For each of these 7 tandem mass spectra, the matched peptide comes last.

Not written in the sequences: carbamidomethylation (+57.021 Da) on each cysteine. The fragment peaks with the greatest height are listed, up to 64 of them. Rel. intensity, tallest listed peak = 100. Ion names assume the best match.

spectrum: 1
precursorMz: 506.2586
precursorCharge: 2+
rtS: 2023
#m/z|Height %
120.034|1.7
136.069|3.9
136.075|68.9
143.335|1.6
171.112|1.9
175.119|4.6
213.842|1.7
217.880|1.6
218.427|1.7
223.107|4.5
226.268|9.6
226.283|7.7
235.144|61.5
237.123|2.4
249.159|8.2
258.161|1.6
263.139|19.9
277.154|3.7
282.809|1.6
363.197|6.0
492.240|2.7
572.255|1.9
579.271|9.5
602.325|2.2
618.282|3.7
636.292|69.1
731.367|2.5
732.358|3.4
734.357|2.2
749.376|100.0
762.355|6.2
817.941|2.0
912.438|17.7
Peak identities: 175.12: y1 +R; 363.20: y3 +ST; 492.24: y4 +E; 579.27: y5 +S; 636.29: y6 +G; 749.38: y7 +L; 912.44: y8 +Y; 263.14: b2 +VY; 618.28: y6-H2O; 731.37: y7-H2O; 235.14: a2; 171.11: int LG; 249.16: int YL-CO; 277.15: int YL; 136.08: Imm-Y
What it could be: {"VYLGSESTR": "secure, 99%"}

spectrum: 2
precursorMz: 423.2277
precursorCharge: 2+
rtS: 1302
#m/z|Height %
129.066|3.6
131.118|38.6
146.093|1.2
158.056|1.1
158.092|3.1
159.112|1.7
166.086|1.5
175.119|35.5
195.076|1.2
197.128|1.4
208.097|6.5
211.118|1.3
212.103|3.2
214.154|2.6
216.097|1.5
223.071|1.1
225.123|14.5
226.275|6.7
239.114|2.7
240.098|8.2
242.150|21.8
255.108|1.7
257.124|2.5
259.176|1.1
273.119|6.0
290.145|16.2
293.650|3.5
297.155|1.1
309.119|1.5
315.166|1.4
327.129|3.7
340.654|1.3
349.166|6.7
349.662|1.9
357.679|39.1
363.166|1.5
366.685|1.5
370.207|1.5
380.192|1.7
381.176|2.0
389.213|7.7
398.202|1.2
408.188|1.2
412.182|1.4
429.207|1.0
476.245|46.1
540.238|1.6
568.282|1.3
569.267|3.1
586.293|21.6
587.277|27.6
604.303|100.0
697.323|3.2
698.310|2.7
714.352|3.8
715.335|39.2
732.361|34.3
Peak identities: 175.12: y1 +R; 290.15: y2 +D; 389.21: y3 +V; 476.25: y4 +S; 604.30: y5 +Q; 732.36: y6 +Q; 366.69: y6^2; 242.15: b2 +IQ; 370.21: b3 +Q; 158.09: y1-NH3; 273.12: y2-NH3; 586.29: y5-H2O; 587.28: y5-NH3; 293.65: y5-H2O^2; 714.35: y6-H2O; 715.34: y6-NH3; 357.68: y6-H2O^2; 225.12: b2-NH3; 214.15: a2; 216.10: int QS; 257.12: int QQ; 297.16: int QSV-H2O; 315.17: int QSV
What it could be: {"IQQSVDR": "secure, 99%"}

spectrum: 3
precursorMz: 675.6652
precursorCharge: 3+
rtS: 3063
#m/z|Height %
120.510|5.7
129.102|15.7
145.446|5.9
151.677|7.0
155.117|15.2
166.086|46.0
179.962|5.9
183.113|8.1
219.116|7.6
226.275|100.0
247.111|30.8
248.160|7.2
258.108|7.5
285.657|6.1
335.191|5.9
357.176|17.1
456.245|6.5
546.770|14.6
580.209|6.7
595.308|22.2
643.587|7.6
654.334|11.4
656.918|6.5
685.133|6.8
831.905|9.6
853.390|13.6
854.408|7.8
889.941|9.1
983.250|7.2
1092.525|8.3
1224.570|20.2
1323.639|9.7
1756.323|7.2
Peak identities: 248.16: y2 +TK; 335.19: y3 +S; 595.31: y5 +PY; 853.39: y7 +EE; 1224.57: y10 +DQK; 1323.64: y11 +V; 889.94: y15^2; 247.11: b2 +VM(ox); 129.10: y1-H2O; 1092.53: y9-NH3; 183.11: b2-CH4SO; 219.12: a2; 654.33: precursor-CH4SO^3; 357.18: int VEQ; 456.25: int VEQV
What it could be: {"VM(ox)VEQVVDQKEEPYSTK": "probable, 90%"}

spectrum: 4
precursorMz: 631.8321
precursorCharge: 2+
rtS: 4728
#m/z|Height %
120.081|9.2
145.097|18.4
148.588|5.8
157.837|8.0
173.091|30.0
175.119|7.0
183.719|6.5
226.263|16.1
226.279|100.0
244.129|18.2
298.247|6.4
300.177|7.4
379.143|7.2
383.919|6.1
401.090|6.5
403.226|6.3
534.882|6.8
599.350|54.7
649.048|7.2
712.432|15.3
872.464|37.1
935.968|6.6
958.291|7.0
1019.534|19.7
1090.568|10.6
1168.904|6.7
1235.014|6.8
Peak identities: 175.12: y1 +R; 403.23: y3 +VE; 599.35: y5 +PV; 300.18: y5^2; 712.43: y6 +I; 872.46: y7 +C; 1019.53: y8 +F; 1090.57: y9 +A; 173.09: b2 +TA; 244.13: b3 +A; 145.10: a2; 379.14: int AFC; 120.08: Imm-F
What it could be: {"TAAFCIPVVER": "secure, 99%"}

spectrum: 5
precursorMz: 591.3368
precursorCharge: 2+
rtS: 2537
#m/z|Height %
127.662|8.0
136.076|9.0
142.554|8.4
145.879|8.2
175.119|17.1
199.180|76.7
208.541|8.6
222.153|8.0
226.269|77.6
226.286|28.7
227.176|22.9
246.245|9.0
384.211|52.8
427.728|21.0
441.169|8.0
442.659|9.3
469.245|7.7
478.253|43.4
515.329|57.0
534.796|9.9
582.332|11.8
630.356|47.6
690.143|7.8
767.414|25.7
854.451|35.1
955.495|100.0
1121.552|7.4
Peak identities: 175.12: y1 +R; 515.33: y5; 630.36: y6 +D; 767.41: y7 +H; 384.21: y7^2; 854.45: y8 +S; 427.73: y8^2; 955.50: y9 +T; 478.25: y9^2; 534.80: y10^2 +I; 227.18: b2 +LI; 469.25: y9-H2O^2; 199.18: a2; 582.33: precursor-H2O^2
What it could be: {"LITSHDGGILR": "secure, 99%"}

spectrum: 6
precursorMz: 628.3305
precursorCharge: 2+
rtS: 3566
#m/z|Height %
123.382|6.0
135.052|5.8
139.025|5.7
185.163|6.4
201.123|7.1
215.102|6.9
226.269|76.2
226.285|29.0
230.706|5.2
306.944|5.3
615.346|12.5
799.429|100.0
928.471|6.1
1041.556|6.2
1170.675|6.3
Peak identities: 615.35: y5; 799.43: y7 +PS; 928.47: y8 +E; 1041.56: y9 +I; 215.10: b2 +VD
What it could be: {"VDIEPSPETIR": "probable, 90%"}

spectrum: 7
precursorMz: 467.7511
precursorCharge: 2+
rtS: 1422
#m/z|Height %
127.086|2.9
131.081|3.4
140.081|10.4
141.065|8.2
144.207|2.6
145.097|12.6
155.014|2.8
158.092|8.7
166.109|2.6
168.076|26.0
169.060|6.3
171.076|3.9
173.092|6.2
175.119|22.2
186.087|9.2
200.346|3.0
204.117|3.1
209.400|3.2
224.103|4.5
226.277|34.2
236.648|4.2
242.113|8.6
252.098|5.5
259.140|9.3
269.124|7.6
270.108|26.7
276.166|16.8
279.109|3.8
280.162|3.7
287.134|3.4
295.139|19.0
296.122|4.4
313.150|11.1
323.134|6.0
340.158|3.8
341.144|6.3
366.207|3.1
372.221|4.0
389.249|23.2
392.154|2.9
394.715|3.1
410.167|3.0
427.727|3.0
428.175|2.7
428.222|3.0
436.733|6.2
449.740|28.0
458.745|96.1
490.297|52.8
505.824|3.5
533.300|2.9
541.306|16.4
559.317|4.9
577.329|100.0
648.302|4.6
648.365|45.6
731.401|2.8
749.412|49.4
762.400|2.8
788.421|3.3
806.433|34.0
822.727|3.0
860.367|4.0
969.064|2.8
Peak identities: 175.12: y1 +R; 276.17: y2 +T; 389.25: y3 +L; 490.30: y4 +T; 577.33: y5 +S; 648.37: y6 +A; 749.41: y7 +T; 806.43: y8 +G; 186.09: b2 +QG; 287.13: b3 +T; 372.22: y3-NH3; 236.65: y4-H2O^2; 559.32: y5-H2O; 280.16: y5-H2O^2; 731.40: y7-H2O; 366.21: y7-H2O^2; 788.42: y8-H2O; 394.72: y8-H2O^2; 168.08: b2-H2O; 169.06: b2-NH3; 269.12: b3-H2O; 270.11: b3-NH3; 340.16: b4-H2O; 341.14: b4-NH3; 428.18: b5-NH3; 158.09: a2; 259.14: a3; 458.75: precursor-H2O^2; 145.10: int TA-CO; 173.09: int TA
What it could be: {"QGTASTLTR": "secure, 99%"}

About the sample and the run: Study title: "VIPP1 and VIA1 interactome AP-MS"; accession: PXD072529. The study covers Synechocystis sp. PCC 6803 and Chlamydomonas reinhardtii. Experimental condition: extract: co-immunoprecipitation eluate, in-gel trypsin digest. Digestion of the proteins employed trypsin. How were the ions fragmented? By HCD.